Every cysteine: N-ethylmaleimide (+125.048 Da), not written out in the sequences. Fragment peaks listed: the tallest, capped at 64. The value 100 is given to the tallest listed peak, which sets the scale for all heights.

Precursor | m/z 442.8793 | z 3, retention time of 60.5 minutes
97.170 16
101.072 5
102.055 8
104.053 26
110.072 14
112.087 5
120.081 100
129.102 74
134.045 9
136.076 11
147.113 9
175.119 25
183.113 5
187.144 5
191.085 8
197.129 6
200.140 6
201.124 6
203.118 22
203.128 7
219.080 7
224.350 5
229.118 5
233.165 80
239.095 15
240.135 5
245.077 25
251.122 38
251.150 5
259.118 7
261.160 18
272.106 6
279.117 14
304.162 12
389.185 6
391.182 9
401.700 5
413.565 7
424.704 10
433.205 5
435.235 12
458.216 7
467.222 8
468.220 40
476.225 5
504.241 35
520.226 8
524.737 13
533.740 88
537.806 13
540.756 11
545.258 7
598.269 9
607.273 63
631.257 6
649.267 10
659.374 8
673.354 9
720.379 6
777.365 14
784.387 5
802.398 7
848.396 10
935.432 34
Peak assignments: y1 +D at 134.05; y3 +KE at 391.18; y4 +E at 520.23; y5 +E at 649.27; y6 +K at 777.37; y6^2+ at 389.19; y7 +A at 848.40; y7^2+ at 424.70; y8 +S at 935.43; y8^2+ at 468.22; y9^2+ +M at 533.74; y10^2+ +F at 607.27; b2 +LF at 261.16; y2-H2O at 245.08; y5-H2O at 631.26; y9-H2O^2+ at 524.74; y10-H2O^2+ at 598.27; a2 at 233.17; internal MS-CO at 191.09; internal AK at 200.14; internal MS at 219.08; internal FM-CO at 251.12; internal FM at 279.12; Imm-E at 102.06; Imm-M at 104.05; Imm-F at 120.08
Best hit: LFMSAKEEKED
Posterior probability: 0.99
Modifications: none | Theoretical neutral mass: 1325.6173 Da | Taxon: Drosophila melanogaster | Neutral mass: 1325.616 Da | Stretches of unproven order: K9-E10

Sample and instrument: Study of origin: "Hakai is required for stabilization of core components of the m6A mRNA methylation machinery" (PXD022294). Material from Drosophila melanogaster was analysed. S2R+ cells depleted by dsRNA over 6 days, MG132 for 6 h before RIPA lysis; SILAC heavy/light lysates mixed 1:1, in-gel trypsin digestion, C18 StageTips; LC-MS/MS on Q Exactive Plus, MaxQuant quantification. Recorded for this sample: strain: S2R+; material: cells; genotype: control knockdown (lacZ dsRNA). Digestion: trypsin. How were the spectra acquired? On Q Exactive Plus, using HCD.